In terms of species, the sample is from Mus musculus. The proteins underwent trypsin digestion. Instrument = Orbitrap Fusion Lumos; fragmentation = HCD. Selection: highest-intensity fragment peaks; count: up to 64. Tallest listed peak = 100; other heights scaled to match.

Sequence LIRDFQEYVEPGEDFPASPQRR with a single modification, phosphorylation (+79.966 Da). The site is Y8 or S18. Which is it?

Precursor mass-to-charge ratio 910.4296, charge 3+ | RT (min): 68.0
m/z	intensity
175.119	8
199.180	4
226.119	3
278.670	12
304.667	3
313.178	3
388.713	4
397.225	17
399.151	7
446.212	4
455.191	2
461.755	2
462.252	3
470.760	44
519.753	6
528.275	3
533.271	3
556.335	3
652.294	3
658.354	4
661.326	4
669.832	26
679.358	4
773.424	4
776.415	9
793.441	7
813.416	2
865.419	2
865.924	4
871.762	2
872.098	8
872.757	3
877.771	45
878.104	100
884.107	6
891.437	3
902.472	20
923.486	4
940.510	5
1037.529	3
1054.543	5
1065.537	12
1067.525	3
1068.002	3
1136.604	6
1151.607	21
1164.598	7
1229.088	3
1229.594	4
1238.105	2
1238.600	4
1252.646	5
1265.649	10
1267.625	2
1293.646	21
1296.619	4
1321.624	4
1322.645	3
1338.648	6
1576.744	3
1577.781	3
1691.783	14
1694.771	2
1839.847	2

A modification at S18 accounts for b8 at 1065.537, b10 at 1293.646 and b14 at 1691.783, whereas one at Y8 does not. LIRDFQEYVEPGEDFPAS[Phospho]PQRR, with S18 as the site.

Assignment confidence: almost certain, 99%
Assignments:
175.119 y1
199.180 a2
226.119 internal PQ
278.670 y4++
313.178 y5-H3PO4++
397.225 y7-H3PO4++
399.151 internal PGED
446.212 y7++
470.760 y8-H3PO4++
519.753 y8++
528.275 y9-H3PO4++
533.271 b8++
556.335 y4
669.832 y12-H3PO4++
773.424 b6
793.441 y7-H3PO4
865.419 y15-H3PO4++
865.924 y15-H3PO4++ M+1
877.771 precursor-H3PO4+++
878.104 precursor-H3PO4+++ M+1
902.472 b7
940.510 y8-H3PO4
1065.537 b8
1136.604 a9
1164.598 b9
1229.088 b21-H3PO4++
1229.594 b21-H3PO4++ M+1
1265.649 a10
1293.646 b10
1338.648 y12-H3PO4
1576.744 b13
1691.783 b14